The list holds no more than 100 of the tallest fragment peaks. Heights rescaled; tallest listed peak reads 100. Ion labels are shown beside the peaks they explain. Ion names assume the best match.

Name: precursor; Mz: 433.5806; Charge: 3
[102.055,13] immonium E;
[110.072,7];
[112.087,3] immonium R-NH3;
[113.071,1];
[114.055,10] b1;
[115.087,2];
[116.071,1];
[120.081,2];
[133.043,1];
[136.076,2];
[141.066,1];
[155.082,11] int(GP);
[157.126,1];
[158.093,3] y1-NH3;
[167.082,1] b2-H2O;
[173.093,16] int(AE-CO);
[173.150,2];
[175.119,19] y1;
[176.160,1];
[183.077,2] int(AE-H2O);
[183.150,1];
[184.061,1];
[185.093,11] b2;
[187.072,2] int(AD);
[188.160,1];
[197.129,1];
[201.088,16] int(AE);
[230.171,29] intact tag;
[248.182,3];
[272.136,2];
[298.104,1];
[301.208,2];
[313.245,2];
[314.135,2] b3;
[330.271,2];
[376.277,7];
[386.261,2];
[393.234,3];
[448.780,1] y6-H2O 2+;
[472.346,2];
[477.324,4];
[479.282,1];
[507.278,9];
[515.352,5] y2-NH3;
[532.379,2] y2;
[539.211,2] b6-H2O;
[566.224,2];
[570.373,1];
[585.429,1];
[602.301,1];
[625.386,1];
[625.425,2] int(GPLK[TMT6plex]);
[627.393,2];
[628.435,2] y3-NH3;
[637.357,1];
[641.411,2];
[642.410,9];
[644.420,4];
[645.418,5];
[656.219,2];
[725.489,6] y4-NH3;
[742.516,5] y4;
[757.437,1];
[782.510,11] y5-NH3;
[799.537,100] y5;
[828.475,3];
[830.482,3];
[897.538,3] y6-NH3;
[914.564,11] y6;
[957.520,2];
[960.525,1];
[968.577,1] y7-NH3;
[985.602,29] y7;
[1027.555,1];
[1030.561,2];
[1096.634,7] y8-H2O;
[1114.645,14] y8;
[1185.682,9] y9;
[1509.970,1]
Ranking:
1) [Acetyl]-AAEADGPLK[TMT6plex]R - 99%
Mods: acetylation on the N-terminus and a TMT 6/10/11-plex tag on K9
Backbone bonds with an ion: 8 of 9
From protein: Mannose-P-dolichol utilization defect 1 protein (MPDU1, O75352)
Protein positions: 2-11
Species: Homo sapiens
Neutral mass: 1297.720 Da
Order not shown by the fragments: P7-L8

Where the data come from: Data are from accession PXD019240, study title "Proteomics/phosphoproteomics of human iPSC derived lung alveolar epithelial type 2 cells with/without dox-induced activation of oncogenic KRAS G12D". Material from Homo sapiens was analysed. Sample details: strain: iPSC line with NKX2-1 GFP and SFTPC tdTomato reporters; material: iPSC-derived alveolar epithelial type 2 cells; genotype: doxycycline-inducible KRAS G12D in AAVS1; extract: whole proteome; tmt mix: doxycycline vs vehicle. Digestion: trypsin. Data acquired on Q Exactive HF-X. Fragment peaks have been charge-reduced to 1+ wherever their charge could be determined.